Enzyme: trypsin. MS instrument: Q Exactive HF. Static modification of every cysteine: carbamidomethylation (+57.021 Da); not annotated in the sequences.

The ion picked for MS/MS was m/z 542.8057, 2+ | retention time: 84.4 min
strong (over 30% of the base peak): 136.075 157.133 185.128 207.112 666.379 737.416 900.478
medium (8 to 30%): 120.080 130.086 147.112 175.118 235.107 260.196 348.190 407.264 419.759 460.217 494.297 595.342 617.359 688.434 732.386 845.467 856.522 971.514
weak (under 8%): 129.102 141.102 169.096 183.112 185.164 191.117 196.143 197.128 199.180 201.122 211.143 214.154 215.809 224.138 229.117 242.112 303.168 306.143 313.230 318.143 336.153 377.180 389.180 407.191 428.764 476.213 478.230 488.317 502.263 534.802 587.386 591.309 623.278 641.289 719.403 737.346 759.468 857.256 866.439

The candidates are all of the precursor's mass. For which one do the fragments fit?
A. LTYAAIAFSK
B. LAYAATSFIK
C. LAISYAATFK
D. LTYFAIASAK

Choice B (LAYAATSFIK).

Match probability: 0.99
Fragment assignments: immonium F = 120.08, y1-H2O = 129.10, y1-NH3 = 130.09, immonium Y = 136.08, y1 = 147.11, a2 = 157.13, b2 = 185.13, internal AY-CO = 207.11, internal AY = 235.11, y2 = 260.20, internal AYA = 306.14, internal TSF-H2O = 318.14, internal TSF = 336.15, b3 = 348.19, internal AYAA = 377.18, internal YAAT = 407.19, y3 = 407.26, y4 = 494.30, b6 = 591.31, y5 = 595.34, y6 = 666.38, y7-H2O = 719.40, y7 = 737.42, y8 = 900.48, y9 = 971.51